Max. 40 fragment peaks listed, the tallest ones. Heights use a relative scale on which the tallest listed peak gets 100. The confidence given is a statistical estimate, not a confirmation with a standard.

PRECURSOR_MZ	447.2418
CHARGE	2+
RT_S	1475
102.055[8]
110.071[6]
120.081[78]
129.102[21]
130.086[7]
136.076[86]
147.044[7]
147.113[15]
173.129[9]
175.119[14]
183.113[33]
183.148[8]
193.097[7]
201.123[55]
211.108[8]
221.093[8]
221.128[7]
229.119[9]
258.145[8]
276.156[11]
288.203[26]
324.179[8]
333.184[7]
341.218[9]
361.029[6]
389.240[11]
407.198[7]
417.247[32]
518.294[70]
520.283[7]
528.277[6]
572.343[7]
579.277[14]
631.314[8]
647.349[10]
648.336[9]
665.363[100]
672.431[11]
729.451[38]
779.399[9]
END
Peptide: EVFTELR
Est. probability: 99%
Competing matches: -
Mass error: +4.0 ppm | Explained intensity: 54% | Source protein: RagB/SusD domain-containing protein (Celly_2490, F0RI26) | Protein's organism: Cellulophaga lytica
Peak annotations: 665.363 y5, 120.081 F immonium, 518.294 y4, 201.123 a2, 417.247 y3, 288.203 y2, 175.119 y1, 647.349 y5-H2O, 648.336 y5-NH3, 229.119 b2, 211.108 b2-H2O, 324.179 y5-H2O 2+, 102.055 a1, 333.184 y5 2+

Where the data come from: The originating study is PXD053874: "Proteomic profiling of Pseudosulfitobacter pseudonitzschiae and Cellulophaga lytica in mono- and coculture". The study covers Cellulophaga lytica and Pseudosulfitobacter pseudonitzschiae. Experimental condition: material: cells from agar colonies; medium: RMAR agar (1.2% agar). Digestion of the proteins employed trypsin. The spectra come from Orbitrap Exploris 480, and fragmentation was by HCD.